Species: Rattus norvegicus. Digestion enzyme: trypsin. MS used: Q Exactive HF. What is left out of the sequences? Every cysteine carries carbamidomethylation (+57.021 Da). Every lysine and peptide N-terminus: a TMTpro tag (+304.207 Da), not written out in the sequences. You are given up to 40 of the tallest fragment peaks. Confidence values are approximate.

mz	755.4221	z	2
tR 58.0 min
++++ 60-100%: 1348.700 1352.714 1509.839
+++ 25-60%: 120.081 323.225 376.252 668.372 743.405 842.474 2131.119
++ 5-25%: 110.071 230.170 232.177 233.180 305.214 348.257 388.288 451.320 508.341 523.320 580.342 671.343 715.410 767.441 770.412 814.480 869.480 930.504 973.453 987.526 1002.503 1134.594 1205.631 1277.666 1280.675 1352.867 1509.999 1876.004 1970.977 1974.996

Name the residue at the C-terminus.
K, that is, lysine.

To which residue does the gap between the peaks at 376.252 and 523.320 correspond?
Between the peaks lies a gap of 147.068, matching phenylalanine (F), for which the residue mass is 147.068.

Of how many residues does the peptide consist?
Residues: 8.

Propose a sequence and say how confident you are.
{"AFGYVCGK": "99%"}

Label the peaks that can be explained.
1509.839 [prec+], 120.081 [imm F], 668.372 [y3+], 743.405 [b4+], 376.252 [b1+], 842.474 [b5+], 305.214 [tag ion], 1134.594 [y7+], 767.441 [y4+], 987.526 [y6+], 508.341 [y2+], 715.410 [a4+], 523.320 [b2+], 580.342 [b3+], 1002.503 [b6+], 451.320 [y1+], 348.257 [a1+], 930.504 [y5+], 814.480 [a5+]

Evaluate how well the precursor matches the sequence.
The error is -0.7 ppm, given a calculated m/z of 755.4226.

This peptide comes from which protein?
Disabled homolog 1 (Dab1, Q8CJH2), residues 125 to 132.